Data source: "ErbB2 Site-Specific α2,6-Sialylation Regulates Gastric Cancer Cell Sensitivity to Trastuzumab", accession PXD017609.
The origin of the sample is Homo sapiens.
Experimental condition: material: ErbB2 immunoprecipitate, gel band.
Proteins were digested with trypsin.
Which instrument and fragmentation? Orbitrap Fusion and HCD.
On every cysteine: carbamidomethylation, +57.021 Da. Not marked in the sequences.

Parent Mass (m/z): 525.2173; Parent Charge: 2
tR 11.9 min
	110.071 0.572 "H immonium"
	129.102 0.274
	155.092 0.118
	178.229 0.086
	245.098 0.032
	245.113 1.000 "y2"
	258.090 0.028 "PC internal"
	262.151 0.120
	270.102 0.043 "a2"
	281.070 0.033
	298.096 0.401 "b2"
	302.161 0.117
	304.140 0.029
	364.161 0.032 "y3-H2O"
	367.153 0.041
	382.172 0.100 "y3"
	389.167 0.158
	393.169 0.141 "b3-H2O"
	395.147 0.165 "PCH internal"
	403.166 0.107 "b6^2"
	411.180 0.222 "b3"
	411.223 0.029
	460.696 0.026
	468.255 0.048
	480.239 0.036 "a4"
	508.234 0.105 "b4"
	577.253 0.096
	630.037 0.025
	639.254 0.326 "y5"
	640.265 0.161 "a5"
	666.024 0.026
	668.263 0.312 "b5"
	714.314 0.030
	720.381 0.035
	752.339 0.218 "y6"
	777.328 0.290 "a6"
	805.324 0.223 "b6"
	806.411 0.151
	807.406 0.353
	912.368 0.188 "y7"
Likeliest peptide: HCLPCHPE - secure
Modifications: only the fixed ones | Formula: C43H64N14O13S2 | Calculated monoisotopic mass: 1048.4219 Da | Matched intensity: 72% | Bond coverage: 6 of 7 | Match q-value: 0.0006 | From protein: Receptor tyrosine-protein kinase erbB-2 (ERBB2, P04626) | Location: 559-566 | Organism: Homo sapiens | Observed mass: 1048.420 Da